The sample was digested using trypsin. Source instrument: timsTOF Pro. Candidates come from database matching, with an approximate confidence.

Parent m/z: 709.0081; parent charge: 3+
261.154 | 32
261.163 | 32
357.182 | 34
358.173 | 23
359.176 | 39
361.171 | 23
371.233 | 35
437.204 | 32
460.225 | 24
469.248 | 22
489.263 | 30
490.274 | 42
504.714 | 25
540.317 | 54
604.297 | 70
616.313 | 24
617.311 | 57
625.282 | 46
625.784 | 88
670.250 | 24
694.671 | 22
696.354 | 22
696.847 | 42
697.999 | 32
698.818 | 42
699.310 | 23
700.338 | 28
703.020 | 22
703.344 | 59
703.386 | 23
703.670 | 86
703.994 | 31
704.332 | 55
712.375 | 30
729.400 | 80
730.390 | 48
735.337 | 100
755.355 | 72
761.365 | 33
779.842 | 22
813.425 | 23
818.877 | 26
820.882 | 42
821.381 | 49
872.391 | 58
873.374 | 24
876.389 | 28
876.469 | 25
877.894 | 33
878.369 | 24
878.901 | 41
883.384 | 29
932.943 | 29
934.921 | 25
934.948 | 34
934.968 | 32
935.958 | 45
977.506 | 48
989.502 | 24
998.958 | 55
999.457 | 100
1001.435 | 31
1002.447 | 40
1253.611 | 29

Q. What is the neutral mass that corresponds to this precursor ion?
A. Evaluating 3 × (m/z − 1.00728) gives 2124.002 Da.

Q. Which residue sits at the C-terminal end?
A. It is lysine (K).

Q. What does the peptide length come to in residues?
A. The peptide is 18 residues long.

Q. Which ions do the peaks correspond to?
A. 261.154 (y3), 358.173 (y4-H2O), 359.176 (LNM internal), 371.233 (b3), 489.263 (y5), 604.297 (y6), 616.313 (b5), 625.282 (y11 2+), 698.818 (y12 2+), 703.344 (prec-NH3 3+), 712.375 (b6-NH3), 729.400 (b6), 735.337 (y7), 755.355 (y13 2+), 761.365 (b12 2+), 818.877 (b13 2+), 820.882 (y14 2+), 821.381 (y14 2+ M+1), 872.391 (y8), 876.469 (b7), 877.894 (y15 2+), 932.943 (b15 2+), 977.506 (b8), 998.958 (y17 2+), 999.457 (y17 2+ M+1), 1001.435 (y9), 1253.611 (b10)

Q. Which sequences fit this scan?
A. KELNMIFTFEHMDLDGGK
Assignment confidence: 0.99
Runners-up: none found